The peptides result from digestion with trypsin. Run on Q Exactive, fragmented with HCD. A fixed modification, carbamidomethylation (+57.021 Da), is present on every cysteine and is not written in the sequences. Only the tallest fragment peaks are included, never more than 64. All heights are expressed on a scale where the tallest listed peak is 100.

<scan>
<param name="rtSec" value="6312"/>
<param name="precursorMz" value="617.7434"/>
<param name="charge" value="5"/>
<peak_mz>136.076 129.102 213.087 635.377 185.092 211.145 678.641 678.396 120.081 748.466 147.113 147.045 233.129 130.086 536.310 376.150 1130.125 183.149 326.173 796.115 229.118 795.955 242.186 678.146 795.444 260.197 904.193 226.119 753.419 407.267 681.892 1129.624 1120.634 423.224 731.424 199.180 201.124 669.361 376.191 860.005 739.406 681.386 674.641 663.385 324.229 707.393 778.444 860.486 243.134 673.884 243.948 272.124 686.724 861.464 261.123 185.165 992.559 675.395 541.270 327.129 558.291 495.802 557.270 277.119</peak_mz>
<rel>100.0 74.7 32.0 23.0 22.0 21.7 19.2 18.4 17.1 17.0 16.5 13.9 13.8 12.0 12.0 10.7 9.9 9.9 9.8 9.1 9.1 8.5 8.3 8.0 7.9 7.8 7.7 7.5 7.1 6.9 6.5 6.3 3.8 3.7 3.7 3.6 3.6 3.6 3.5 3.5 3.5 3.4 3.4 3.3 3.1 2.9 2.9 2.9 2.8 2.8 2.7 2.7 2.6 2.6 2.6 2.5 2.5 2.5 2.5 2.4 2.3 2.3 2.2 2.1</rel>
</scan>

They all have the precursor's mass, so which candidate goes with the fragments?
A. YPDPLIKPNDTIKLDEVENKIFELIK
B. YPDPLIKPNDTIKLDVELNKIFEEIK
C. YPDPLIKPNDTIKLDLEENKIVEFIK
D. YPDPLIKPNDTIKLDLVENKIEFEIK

YPDPLIKPNDTIKLDLEENKIVEFIK, option C.

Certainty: 0.99
Annotated peaks:
* 120.081 = immonium F
* 129.102 = y_1-H2O
* 130.086 = y_1-NH3
* 136.076 = immonium Y
* 147.113 = y_1
* 183.149 = int. PL-CO
* 185.092 = int. PD-CO
* 201.124 = int. LD-CO
* 211.145 = int. PL
* 213.087 = int. PD
* 229.118 = int. LD
* 233.129 = a_2
* 242.186 = y_2-H2O
* 243.134 = int. LE
* 260.197 = y_2
* 261.123 = b_2
* 277.119 = int. EF
* 324.229 = int. PLI
* 326.173 = int. DPL
* 327.129 = int. PND
* 376.150 = b_3
* 407.267 = y_3
* 423.224 = int. PDPL
* 495.802 = y_8++
* 536.310 = y_4
* 635.377 = y_5
* 669.361 = int. PNDTIK
* 681.386 = y_11++
* 739.406 = b_13-H2O++
* 748.466 = y_6
* 753.419 = y_19+++
* 795.444 = y_13++
* 795.955 = b_14-H2O++
* 796.115 = y_20+++
* 1129.624 = y_19++
* 1130.125 = y_19++ 13C